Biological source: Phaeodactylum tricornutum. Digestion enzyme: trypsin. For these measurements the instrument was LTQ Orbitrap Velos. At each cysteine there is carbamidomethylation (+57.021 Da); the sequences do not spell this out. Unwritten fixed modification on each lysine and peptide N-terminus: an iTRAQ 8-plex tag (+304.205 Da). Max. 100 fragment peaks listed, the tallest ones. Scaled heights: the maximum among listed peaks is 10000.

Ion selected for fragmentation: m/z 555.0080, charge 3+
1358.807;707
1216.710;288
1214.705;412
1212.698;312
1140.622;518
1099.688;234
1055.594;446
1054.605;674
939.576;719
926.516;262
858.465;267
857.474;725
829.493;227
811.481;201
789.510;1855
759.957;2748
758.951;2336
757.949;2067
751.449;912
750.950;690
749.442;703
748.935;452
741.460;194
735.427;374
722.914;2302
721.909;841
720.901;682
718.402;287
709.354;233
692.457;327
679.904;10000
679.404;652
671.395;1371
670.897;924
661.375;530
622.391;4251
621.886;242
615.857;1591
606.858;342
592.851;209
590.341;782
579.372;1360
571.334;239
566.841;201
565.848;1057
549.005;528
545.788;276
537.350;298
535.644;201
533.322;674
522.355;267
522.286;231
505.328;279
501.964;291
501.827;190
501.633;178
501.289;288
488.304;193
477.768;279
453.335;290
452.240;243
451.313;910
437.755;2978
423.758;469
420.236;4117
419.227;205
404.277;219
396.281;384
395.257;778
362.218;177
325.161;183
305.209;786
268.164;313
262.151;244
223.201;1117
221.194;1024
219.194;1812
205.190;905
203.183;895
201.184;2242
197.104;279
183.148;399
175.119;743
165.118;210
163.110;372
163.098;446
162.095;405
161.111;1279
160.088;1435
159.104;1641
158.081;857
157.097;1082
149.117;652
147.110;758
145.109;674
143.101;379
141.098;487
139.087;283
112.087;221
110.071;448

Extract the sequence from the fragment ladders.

Precursor m/z 555.0080 at 3+ works out to 1662.002 Da neutral mass.

y ions: C-terminus first, starting mass water plus a proton (19.018):
y1 451.313: +432.295 = K(+304.21)
y2 522.355: +71.042 = A
y3 579.372: +57.017 = G
y4 692.457: +113.085 = L/I
y5 789.510: +97.053 = P
From the last y ion to the whole peptide (MH+): 873.50 = a gap that this step does not resolve

Reading from the N-terminal end, the b series starts at a proton (1.007):
b1 420.236: +419.229 = D with the terminal +304.21
b2 533.322: +113.086 = L/I
b3 590.341: +57.019 = G
b4 661.375: +71.034 = A
b5 718.402: +57.027 = G
b? 1212.698: +494.296 = a gap that this step does not resolve
MH+ minus water minus the last b ion: 432.30 = K(+304.21)

Across the two ladders, b 718.402 to the complement of y 789.510: 156.10 = R

The match is DLGAGRPLGAK (calculated mass 1662.004 Da). The ladders do not distinguish L from I.

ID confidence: 99%
Peak identities: 112.087 -> imm. R-NH3, 268.164 -> PLG internal, 305.209 -> tag ion, 395.257 -> y5++, 420.236 -> b1, 437.755 -> b6++, 451.313 -> y1, 477.768 -> b7-NH3++, 501.827 -> y7++, 505.328 -> a2, 522.355 -> y2, 533.322 -> b2, 549.005 -> precursor-H2O+++, 565.848 -> y9++, 571.334 -> b9++, 579.372 -> y3, 590.341 -> b3, 606.858 -> b10++, 622.391 -> y10++, 661.375 -> b4, 692.457 -> y4, 718.402 -> b5, 789.510 -> y5, 857.474 -> b6-NH3, 1212.698 -> b10